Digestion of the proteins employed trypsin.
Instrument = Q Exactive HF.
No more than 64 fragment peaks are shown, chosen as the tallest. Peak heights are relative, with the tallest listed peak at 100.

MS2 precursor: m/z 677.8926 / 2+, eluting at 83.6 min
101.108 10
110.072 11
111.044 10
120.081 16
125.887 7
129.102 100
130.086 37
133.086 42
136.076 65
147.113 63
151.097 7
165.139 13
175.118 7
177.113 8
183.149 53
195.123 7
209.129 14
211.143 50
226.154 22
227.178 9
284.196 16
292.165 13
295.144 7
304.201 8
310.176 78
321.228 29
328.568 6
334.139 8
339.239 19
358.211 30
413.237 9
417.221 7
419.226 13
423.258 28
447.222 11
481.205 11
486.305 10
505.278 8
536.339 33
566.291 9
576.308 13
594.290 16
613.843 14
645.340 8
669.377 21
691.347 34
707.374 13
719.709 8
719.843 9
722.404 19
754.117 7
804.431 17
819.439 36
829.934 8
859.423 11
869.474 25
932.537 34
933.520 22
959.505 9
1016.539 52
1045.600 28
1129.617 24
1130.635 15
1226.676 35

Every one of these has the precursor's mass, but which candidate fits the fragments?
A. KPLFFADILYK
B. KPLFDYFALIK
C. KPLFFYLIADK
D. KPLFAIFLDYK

Candidate A. The b and y ion matches total 15 for A, 9 for B, 10 for C and 11 for D.

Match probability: 99%
What each peak is: 147.113 y(1)+ | 310.176 y(2)+ | 423.258 y(3)+ | 536.339 y(4)+ | 722.404 y(6)+ | 869.474 y(7)+ | 1016.539 y(8)+ | 1129.617 y(9)+ | 1226.676 y(10)+ | 613.843 y(10)++ | 226.154 b(2)+ | 339.239 b(3)+ | 486.305 b(4)+ | 819.439 b(7)+ | 1045.600 b(9)+ | 129.102 y(1)-H2O+ | 130.086 y(1)-NH3+ | 292.165 y(2)-H2O+ | 209.129 b(2)-NH3+ | 321.228 b(3)-H2O+ | 101.108 a(1)+ | 669.377 precursor-NH3++ | 183.149 internal PL-CO | 211.143 internal PL | 295.144 internal FF | 334.139 internal FAD | 358.211 internal PLF | 413.237 internal ADIL | 447.222 internal FADI | 481.205 internal FFAD | 505.278 internal PLFF | 120.081 F immonium | 136.076 Y immonium